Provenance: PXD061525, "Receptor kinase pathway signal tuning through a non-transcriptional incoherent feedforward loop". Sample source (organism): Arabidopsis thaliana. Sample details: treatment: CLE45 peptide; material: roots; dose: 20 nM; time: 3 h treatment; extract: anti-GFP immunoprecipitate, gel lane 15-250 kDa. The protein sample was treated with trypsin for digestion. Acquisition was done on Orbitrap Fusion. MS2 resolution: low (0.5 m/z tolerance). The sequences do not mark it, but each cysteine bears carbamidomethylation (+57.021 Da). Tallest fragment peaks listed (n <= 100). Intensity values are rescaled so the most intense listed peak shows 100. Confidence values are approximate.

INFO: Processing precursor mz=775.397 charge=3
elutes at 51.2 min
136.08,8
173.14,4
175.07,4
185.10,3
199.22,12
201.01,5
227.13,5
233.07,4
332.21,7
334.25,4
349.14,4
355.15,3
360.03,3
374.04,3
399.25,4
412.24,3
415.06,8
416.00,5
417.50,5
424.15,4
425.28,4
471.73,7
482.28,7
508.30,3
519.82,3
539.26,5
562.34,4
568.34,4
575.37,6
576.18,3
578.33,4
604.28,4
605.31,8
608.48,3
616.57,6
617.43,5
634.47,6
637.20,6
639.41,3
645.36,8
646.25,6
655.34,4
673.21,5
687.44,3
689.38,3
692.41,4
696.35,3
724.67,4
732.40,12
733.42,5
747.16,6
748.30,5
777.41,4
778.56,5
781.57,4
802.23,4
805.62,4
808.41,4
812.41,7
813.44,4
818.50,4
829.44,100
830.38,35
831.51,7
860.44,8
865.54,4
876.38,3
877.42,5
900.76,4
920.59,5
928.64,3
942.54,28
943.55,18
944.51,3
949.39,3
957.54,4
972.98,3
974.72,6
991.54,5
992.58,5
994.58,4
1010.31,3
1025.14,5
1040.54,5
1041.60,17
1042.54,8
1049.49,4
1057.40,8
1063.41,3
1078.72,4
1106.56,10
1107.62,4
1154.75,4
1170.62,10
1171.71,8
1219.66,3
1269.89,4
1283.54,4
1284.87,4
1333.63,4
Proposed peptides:
- IIQGYLGDMYEVLPSYGHIR, near certain
PTMs: none | Elemental formula: C107H162N26O30S | Calculated monoisotopic mass: 2323.1671 Da | Intensity explained: 51% | Cleavages seen: 14 of 19 | Precursor neutral mass: 2323.169 Da | Order not shown by the fragments: L6-D8, G17-I19
Ions assigned: y7 at 829.44, y7 M+1 at 830.38, y8 at 942.54, y8 M+1 at 943.55, y9 at 1041.60, y6 at 732.40, a2 at 199.22, y10 at 1170.62, b8 at 860.44, y10 M+1 at 1171.71, y5 at 645.36, y9 M+1 at 1042.54, imm Y at 136.08, y7-NH3 at 812.41, y4 at 482.28, b5 at 575.37, y6 M+1 at 733.42, b2 at 227.13, b9 at 991.54, y18++ at 1049.49, y7-NH3 M+1 at 813.44, y1 at 175.07, b11 at 1283.54, y11 at 1333.63, b3 at 355.15, b4 at 412.24